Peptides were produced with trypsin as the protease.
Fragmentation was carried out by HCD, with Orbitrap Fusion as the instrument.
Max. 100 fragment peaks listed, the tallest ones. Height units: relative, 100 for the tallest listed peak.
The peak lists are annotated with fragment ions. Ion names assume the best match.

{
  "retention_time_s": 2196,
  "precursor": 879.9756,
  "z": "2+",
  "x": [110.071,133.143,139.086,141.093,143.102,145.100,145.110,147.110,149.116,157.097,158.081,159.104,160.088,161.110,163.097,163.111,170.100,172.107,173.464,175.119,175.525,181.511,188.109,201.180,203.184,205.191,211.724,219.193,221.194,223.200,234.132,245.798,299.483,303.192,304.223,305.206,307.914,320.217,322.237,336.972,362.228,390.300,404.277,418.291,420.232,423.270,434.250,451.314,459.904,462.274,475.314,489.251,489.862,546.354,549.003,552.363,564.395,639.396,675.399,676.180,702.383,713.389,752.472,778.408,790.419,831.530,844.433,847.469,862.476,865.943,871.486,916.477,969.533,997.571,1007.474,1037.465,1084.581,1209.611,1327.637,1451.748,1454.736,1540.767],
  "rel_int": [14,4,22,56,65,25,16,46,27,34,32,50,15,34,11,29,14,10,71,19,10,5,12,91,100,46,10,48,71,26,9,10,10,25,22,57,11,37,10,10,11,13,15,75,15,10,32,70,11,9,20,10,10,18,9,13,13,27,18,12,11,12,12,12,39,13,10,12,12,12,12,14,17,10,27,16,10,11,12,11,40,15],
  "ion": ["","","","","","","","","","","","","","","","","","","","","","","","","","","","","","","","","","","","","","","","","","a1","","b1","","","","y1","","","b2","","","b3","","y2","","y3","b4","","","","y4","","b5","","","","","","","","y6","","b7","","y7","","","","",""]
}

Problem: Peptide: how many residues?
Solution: It contains 11 residues.

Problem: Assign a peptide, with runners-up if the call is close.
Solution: [+304.2054]-LGAEDGC[+57.0215]ISTK[+304.2054]
Estimated confidence: very strong
Alternative assignments: nothing close

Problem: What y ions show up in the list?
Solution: y1, y2, y3, y4, y6 and y7.

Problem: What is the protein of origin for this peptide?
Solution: Troponin C, slow skeletal and cardiac muscles (TNNC1, P63317), residues 29 to 39.

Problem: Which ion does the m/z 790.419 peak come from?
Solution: m/z 790.419 is due to b5, that is, the first 5 residues (LGAED), charge 1+.

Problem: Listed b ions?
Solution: b1, b2, b3, b4, b5 and b7.